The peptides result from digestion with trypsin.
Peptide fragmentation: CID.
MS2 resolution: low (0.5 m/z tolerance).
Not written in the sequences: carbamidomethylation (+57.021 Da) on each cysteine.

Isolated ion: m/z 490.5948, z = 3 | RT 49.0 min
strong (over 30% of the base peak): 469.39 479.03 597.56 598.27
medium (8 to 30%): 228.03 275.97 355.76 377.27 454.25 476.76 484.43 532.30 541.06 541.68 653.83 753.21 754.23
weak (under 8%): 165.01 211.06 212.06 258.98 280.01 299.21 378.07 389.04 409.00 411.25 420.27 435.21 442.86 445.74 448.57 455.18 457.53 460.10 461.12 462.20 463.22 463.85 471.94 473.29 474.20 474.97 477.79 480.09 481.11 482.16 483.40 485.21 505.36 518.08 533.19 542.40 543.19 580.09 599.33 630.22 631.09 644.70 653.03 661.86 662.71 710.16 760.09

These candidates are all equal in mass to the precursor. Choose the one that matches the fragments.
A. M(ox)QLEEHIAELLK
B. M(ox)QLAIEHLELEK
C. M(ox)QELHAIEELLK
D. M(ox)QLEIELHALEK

D fits best.

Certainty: probable, 85%
Lower-ranked matches: M(ox)QLEIEIHALEK [unlikely, 15%]
Peaks accounted for under the best match:
y(2) or b(2) 275.97
y(6)++ 355.76
y(4) 460.10
y(8)++ 476.76
precursor-H2O+++ 484.43
b(4) 518.08
b(9)-H2O++ or y(9)-H2O++ 532.30
b(9)++ or y(9)++ 541.06
b(10)++ or y(10)++ 597.56
b(5) 631.09
b(6) 760.09